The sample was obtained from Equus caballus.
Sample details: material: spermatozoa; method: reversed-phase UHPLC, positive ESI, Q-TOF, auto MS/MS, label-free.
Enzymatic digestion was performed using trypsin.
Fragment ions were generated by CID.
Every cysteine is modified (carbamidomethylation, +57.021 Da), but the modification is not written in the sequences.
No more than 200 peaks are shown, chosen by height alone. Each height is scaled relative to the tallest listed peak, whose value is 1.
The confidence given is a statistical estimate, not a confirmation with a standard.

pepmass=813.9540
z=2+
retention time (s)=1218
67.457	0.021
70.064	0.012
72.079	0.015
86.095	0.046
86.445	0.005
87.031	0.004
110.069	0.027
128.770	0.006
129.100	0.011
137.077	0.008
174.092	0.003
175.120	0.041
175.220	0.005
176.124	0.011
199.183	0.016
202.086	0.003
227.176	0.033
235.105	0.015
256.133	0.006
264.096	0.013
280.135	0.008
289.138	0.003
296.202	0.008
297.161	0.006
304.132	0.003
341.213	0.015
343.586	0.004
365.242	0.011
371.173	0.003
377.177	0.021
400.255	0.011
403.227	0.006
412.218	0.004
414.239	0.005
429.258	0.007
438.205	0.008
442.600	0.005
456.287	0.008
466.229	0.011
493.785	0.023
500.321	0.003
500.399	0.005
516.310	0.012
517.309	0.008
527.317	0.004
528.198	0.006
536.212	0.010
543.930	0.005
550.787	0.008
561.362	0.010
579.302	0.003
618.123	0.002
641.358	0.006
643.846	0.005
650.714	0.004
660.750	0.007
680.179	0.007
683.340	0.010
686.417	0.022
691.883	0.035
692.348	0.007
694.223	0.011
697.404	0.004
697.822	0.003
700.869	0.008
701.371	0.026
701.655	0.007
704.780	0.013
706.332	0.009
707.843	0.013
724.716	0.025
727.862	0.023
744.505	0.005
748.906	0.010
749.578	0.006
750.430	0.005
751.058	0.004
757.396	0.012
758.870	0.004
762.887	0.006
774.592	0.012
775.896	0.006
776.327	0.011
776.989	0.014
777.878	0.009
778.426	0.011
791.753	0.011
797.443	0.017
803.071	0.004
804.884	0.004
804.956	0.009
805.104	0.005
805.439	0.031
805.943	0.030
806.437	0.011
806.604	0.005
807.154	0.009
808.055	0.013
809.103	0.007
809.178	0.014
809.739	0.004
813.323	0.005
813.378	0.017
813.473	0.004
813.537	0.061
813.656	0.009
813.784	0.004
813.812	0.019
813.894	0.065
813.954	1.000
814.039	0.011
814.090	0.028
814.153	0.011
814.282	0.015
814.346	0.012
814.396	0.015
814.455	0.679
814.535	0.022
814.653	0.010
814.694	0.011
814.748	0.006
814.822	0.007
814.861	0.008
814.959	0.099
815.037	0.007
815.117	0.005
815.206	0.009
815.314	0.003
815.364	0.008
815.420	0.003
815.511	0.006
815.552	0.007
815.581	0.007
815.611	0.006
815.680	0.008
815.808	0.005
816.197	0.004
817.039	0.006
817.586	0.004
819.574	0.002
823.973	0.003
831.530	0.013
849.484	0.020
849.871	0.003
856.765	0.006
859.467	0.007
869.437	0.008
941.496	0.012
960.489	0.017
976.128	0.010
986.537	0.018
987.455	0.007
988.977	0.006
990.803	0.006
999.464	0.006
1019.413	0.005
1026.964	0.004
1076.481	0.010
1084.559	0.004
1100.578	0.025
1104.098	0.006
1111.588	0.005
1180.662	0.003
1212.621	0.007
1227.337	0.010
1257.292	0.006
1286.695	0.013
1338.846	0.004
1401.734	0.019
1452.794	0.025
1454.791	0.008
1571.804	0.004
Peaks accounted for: y1 = 175.120 | y3 = 403.227 | y4 = 516.310 | y6 = 686.417 | y7 = 849.484 | y8 = 986.537 | y9 = 1100.578 | y9²⁺ = 550.787 | y11 = 1286.695 | y11²⁺ = 643.846 | y12²⁺ = 700.869 | y13²⁺ = 757.396 | b2 = 227.176 | b3 = 341.213 | b5 = 527.317 | b6 = 641.358 | b7 = 778.426 | b8 = 941.496 | b10 = 1111.588 | b13 = 1452.794 | y12-NH3²⁺ = 692.348 | y13-NH3²⁺ = 748.906 | a2 = 199.183 | a7 = 750.430 | prec-H2O²⁺ = 804.956 | prec-NH3²⁺ = 805.439 | prec²⁺ = 813.954 | Imm-V = 72.079 | Imm-L/I = 86.095 | Imm-H = 110.069 | y1 iso1 = 176.124 | y4 iso1 = 517.309 | prec-NH3²⁺ iso1 = 805.943 | prec-NH3²⁺ iso2 = 806.437
Peptide: LINSVNHYGLLIDR
Reliability: 99%
Chemical formula: C73H119N21O21; Error: +2.8 ppm; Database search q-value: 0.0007; Taxon: Equus caballus; Precursor neutral mass: 1625.893 Da; Order not fixed by the main ion series: S4-V5, G9-L10, I12-D13